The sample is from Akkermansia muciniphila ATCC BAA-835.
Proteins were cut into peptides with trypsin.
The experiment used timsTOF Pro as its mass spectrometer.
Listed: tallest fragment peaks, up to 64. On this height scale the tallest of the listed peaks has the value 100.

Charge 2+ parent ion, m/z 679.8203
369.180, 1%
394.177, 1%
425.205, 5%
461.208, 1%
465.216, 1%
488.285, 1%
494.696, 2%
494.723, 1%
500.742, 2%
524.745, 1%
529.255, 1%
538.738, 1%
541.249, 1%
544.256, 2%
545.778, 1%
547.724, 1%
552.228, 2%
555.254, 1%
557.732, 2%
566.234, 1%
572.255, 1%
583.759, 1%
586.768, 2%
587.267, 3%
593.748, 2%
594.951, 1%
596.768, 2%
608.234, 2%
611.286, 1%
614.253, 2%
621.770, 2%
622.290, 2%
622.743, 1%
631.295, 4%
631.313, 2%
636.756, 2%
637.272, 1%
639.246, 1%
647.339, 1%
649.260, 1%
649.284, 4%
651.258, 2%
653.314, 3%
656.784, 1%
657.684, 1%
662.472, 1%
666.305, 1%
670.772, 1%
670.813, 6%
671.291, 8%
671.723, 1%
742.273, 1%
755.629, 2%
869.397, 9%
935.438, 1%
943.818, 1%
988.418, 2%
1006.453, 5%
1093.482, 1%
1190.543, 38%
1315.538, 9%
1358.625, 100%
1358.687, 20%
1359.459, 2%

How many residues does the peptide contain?
Peptide length = 12 residues.

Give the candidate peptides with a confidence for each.
PAPSHTDIDYSR
Estimated probability: 0.99

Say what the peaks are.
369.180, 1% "unassigned"
394.177, 1% "unassigned"
425.205, 5% "unassigned"
461.208, 1% "unassigned"
465.216, 1% "unassigned"
488.285, 1% "unassigned"
494.696, 2% "unassigned"
494.723, 1% "y8-18^2"
500.742, 2% "unassigned"
524.745, 1% "unassigned"
529.255, 1% "unassigned"
538.738, 1% "y9-17^2"
541.249, 1% "unassigned"
544.256, 2% "unassigned"
545.778, 1% "unassigned"
547.724, 1% "unassigned"
552.228, 2% "unassigned"
555.254, 1% "unassigned"
557.732, 2% "unassigned"
566.234, 1% "unassigned"
572.255, 1% "unassigned"
583.759, 1% "b11-18^2"
586.768, 2% "y10-18^2"
587.267, 3% "y10-17^2"
593.748, 2% "unassigned"
594.951, 1% "unassigned"
596.768, 2% "unassigned"
608.234, 2% "unassigned"
611.286, 1% "unassigned"
614.253, 2% "unassigned"
621.770, 2% "unassigned"
622.290, 2% "y11-18^2"
622.743, 1% "unassigned"
631.295, 4% "y11^2"
631.313, 2% "unassigned"
636.756, 2% "unassigned"
637.272, 1% "unassigned"
639.246, 1% "unassigned"
647.339, 1% "unassigned"
649.260, 1% "unassigned"
649.284, 4% "unassigned"
651.258, 2% "unassigned"
653.314, 3% "y5"
656.784, 1% "unassigned"
657.684, 1% "unassigned"
662.472, 1% "unassigned"
666.305, 1% "unassigned"
670.772, 1% "unassigned"
670.813, 6% "prec-18^2"
671.291, 8% "unassigned"
671.723, 1% "unassigned"
742.273, 1% "unassigned"
755.629, 2% "unassigned"
869.397, 9% "y7"
935.438, 1% "unassigned"
943.818, 1% "unassigned"
988.418, 2% "unassigned"
1006.453, 5% "y8"
1093.482, 1% "y9"
1190.543, 38% "y10"
1315.538, 9% "unassigned"
1358.625, 100% "prec"
1358.687, 20% "unassigned"
1359.459, 2% "unassigned"

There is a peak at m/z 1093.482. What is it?
Assignment for m/z 1093.482: y9, i.e. the last 9 residues (SHTDIDYSR), charge 1+.